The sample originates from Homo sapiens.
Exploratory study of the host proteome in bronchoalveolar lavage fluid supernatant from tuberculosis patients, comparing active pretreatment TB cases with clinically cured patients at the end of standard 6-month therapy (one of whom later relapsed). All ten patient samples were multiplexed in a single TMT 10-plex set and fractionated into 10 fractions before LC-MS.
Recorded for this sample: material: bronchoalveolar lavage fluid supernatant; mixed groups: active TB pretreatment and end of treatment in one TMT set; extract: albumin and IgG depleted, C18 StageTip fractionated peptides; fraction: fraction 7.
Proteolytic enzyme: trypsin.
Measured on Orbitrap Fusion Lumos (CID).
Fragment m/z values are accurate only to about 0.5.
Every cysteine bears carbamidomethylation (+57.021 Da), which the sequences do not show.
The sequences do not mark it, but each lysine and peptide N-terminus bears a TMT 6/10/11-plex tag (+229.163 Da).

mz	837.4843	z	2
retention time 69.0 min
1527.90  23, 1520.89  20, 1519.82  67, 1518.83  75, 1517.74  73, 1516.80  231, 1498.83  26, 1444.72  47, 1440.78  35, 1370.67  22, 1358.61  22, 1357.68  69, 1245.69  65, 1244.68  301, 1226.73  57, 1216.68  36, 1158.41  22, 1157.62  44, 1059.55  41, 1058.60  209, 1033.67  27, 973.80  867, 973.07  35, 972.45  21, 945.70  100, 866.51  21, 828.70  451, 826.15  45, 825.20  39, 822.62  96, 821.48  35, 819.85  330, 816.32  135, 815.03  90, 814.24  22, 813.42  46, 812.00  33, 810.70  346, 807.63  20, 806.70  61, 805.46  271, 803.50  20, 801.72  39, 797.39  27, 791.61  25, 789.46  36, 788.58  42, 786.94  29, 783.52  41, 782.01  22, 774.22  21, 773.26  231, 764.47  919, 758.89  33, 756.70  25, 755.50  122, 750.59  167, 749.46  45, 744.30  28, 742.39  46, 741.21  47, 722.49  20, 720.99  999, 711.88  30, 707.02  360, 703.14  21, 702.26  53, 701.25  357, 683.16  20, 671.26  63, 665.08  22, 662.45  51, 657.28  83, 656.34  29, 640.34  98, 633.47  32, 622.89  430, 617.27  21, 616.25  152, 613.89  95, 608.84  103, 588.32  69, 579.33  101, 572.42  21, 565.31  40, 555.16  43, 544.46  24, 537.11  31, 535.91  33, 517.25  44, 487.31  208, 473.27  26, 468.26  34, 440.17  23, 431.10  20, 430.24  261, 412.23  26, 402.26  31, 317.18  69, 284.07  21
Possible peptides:
* SLWKPSSPVSQ, probability 0.99
Cleavages seen: 7 of 10; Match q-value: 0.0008; Source protein: BPI fold-containing family B member 1 (BPIFB1, Q8TDL5); Organism: Homo sapiens; Specificity: one end was not made by the enzyme
Assignments: 317.18 b_1, 402.26 a_2, 430.24 y_4 or b_2, 517.25 y_5, 579.33 b_6++, 588.32 a_3, 613.89 y_9-H2O++ or b_7-H2O++, 616.25 b_3, 617.27 b_3 isotope, 622.89 y_9++ or b_7++, 701.25 y_7, 702.26 y_7 isotope, 720.99 b_9++, 755.50 b_10-H2O++, 764.47 b_10++, 828.70 parent-H2O++, 945.70 a_4, 1058.60 y_8, 1059.55 y_8 isotope, 1157.62 b_6, 1216.68 a_7, 1244.68 y_9, 1245.69 y_9 isotope, 1357.68 y_10, 1358.61 y_10 isotope, 1440.78 b_9, 1527.90 b_10